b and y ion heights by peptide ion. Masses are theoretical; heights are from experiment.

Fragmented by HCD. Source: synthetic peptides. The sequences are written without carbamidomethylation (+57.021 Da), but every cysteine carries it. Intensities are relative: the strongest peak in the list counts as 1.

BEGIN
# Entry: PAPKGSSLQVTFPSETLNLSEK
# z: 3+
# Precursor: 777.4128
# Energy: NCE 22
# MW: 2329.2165
#m/e,I(rel),Annotation
147.113,0.035,y1
276.155,0.017,y2
363.187,0.065,y3
433.740,0.052,b9(2+)
476.271,0.027,y4
483.274,0.121,b10(2+)
533.798,0.335,b11(2+)
559.290,0.861,y10(2+)
590.314,0.060,y5
607.332,0.076,b12(2+)
632.825,0.281,y11(2+)
683.348,0.044,y12(2+)
703.398,0.028,y6
804.446,0.076,y7
866.473,0.161,b9
933.489,0.037,y8
965.541,0.156,b10
984.525,0.035,b19(2+)
1020.521,0.089,y9
1066.589,0.159,b11
1117.573,1.000,y10
1213.658,0.200,b12
1264.642,0.078,y11
1365.690,0.058,y12
END

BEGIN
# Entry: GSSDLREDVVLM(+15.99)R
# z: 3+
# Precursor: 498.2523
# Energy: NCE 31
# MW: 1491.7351
#m/e,I(rel),Annotation
145.061,0.232,b2
175.119,0.096,y1
218.123,0.051,y3(2+)
267.657,0.089,y4(2+)
322.154,0.137,y2
347.120,0.009,b4
435.238,0.546,y3
517.277,0.110,y8(2+)
534.307,0.400,y4
573.819,0.739,y9(2+)
631.332,0.396,y10(2+)
633.375,0.077,y5
674.848,1.000,y11(2+)
748.402,0.011,y6
860.374,0.208,b8
877.445,0.012,y7
959.443,0.146,b9
1058.511,0.013,b10
END

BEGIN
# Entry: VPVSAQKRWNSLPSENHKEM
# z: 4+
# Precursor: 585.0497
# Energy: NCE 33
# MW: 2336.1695
#m/e,I(rel),Annotation
150.058,0.249,y1
197.128,0.799,b2
279.101,0.043,y2
329.652,0.076,y5(2+)
407.196,0.259,y3
456.258,0.062,b12(3+)
486.216,0.793,y8(2+)
543.260,0.051,y13(3+)
544.255,0.150,y4
652.323,0.119,y16(3+)
658.298,0.129,y5
681.334,0.885,y17(3+)
683.883,0.165,b12(2+)
714.357,0.697,y18(3+)
746.708,0.474,y19(3+)
787.340,0.088,y6
874.372,0.215,y7
878.433,0.083,y14(2+)
971.425,1.000,y8
1021.497,0.175,y17(2+)
END

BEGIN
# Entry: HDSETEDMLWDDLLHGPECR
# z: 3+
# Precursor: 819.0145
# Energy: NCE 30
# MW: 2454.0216
#m/e,I(rel),Annotation
175.119,0.125,y1
253.093,0.588,b2
335.150,0.204,y2
340.125,0.031,b3
378.166,0.398,y6(2+)
434.708,0.045,y7(2+)
469.168,0.105,b4
491.250,0.036,y8(2+)
548.764,0.077,y9(2+)
561.245,0.216,y4
606.277,0.027,y10(2+)
618.266,1.000,y5
622.748,0.028,b10(2+)
699.317,0.032,y11(2+)
755.325,0.655,y6
755.859,0.030,y12(2+)
814.285,0.264,b7
821.379,0.036,y13(2+)
868.409,0.259,y7
945.325,0.228,b8
981.493,0.105,y8
1058.410,0.316,b9
1096.520,0.103,y9
1101.975,0.101,y18(2+)
1159.489,0.044,y19(2+)
1211.547,0.179,y10
1397.627,0.091,y11
1474.543,0.083,b12
1587.627,0.035,b13
END

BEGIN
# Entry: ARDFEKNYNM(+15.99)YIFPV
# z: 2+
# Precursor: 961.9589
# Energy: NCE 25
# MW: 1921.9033
#m/e,I(rel),Annotation
215.139,0.802,y2
228.146,0.033,b2
343.172,0.036,b3
362.207,0.529,y3
490.241,0.044,b4
619.283,0.140,b5
643.285,0.046,b10(2+)
724.817,0.131,b11(2+)
747.378,0.074,b6
781.359,0.469,b12(2+)
854.893,1.000,b13(2+)
861.421,0.049,b7
903.419,0.081,b14(2+)
1024.485,0.038,b8
1138.528,0.030,b9
1285.563,0.047,b10
1304.634,0.011,y10
1448.626,0.030,b11
1561.710,0.180,b12
1708.779,0.176,b13
END

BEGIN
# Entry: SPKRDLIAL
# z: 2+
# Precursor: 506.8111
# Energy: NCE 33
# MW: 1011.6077
#m/e,I(rel),Annotation
132.102,0.616,y1
185.092,0.139,b2
203.139,0.891,y2
292.661,0.242,b5(2+)
313.187,0.008,b3
316.223,0.029,y3
349.203,0.708,b6(2+)
405.745,1.000,b7(2+)
414.769,0.070,y7(2+)
441.264,0.693,b8(2+)
463.295,0.224,y8(2+)
469.288,0.054,b4
584.315,0.285,b5
697.399,0.767,b6
700.435,0.112,y6
810.483,0.843,b7
828.530,0.206,y7
881.520,0.384,b8
925.583,0.031,y8
END

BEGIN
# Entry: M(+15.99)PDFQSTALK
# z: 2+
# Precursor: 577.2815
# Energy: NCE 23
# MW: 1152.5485
#m/e,I(rel),Annotation
147.113,0.515,y1
245.095,0.566,b2
260.197,0.314,y2
331.234,0.253,y3
360.122,0.244,b3
432.282,0.152,y4
503.764,0.420,y9(2+)
507.191,0.205,b4
519.314,0.734,y5
635.249,0.155,b5
647.372,0.397,y6
794.441,0.674,y7
894.366,0.141,b8
909.468,1.000,y8
1006.520,0.592,y9
1007.450,0.198,b9
END

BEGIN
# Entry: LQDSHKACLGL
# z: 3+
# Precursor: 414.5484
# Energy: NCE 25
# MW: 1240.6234
#m/e,I(rel),Annotation
132.102,0.858,y1
189.123,0.683,y2
242.150,0.440,b2
291.138,0.023,b5(2+)
302.207,0.080,y3
331.189,0.045,y6(2+)
357.177,0.117,b3
390.704,0.032,b7(2+)
399.718,0.145,y7(2+)
443.234,0.204,y8(2+)
444.209,0.038,b4
470.719,0.256,b8(2+)
500.748,0.610,y9(2+)
527.261,0.123,b9(2+)
555.772,1.000,b10(2+)
564.777,0.606,y10(2+)
581.268,0.044,b5
661.370,0.160,y6
709.363,0.031,b6
780.400,0.032,b7
798.429,0.043,y7
885.461,0.036,y8
940.431,0.053,b8
1000.488,0.011,y9
END

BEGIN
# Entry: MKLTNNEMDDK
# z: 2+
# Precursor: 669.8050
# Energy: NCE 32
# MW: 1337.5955
#m/e,I(rel),Annotation
147.113,0.160,y1
260.143,0.403,b2
262.140,0.429,y2
373.227,0.310,b3
377.167,0.145,y3
474.274,0.042,b4
483.695,0.011,y8(2+)
508.207,0.172,y4
540.237,0.012,y9(2+)
588.317,0.015,b5
604.285,0.347,y10(2+)
702.360,0.018,b6
751.293,0.119,y6
831.403,0.034,b7
865.336,0.267,y7
962.443,0.014,b8
966.383,0.770,y8
1077.470,0.113,b9
1079.467,1.000,y9
1192.497,0.053,b10
1207.562,0.065,y10
END